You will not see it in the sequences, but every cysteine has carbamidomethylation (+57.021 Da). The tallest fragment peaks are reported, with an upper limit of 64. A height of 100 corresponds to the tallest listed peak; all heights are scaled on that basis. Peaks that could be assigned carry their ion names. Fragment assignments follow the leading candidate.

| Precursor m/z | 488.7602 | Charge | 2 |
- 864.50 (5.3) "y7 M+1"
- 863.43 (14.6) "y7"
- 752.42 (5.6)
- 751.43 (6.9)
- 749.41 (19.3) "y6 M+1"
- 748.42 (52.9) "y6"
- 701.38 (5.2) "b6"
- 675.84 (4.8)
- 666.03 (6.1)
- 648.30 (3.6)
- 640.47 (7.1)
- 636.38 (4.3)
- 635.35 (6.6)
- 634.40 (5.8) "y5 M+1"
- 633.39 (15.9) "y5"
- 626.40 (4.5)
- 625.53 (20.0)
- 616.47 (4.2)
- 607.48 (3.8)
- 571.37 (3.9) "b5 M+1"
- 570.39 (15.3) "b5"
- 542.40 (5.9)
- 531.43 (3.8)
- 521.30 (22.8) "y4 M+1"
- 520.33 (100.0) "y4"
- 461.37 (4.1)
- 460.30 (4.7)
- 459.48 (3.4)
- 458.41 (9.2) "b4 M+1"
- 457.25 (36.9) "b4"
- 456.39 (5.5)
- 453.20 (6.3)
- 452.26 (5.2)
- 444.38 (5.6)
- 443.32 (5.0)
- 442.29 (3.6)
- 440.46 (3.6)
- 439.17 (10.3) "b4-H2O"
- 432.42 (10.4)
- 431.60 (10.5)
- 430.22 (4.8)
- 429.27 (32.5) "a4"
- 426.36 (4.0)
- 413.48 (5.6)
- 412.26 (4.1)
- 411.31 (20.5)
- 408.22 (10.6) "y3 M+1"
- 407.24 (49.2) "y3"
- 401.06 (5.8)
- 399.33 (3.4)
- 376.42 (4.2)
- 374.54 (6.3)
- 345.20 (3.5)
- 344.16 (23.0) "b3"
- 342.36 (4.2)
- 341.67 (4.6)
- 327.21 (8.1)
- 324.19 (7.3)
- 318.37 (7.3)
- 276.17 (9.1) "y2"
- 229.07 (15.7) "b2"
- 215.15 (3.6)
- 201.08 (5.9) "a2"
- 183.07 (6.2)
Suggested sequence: IDDIIMTR
Match probability: 0.99
Alternative assignments: none
Modified residues: none
Formula: C41H73N11O14S
Error: -0.1 ppm
Share of listed intensity explained: 64%
Backbone bonds with an ion: 6 of 7
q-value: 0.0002
Neutral mass: 975.506 Da

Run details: This one is from Trypanosoma cruzi Dm28c. Experimental condition: strain: Dm28c; genotype: wild type. Protease used: trypsin. The mass spectrometer was LTQ Orbitrap XL ETD. Fragment tolerance: 0.5 m/z.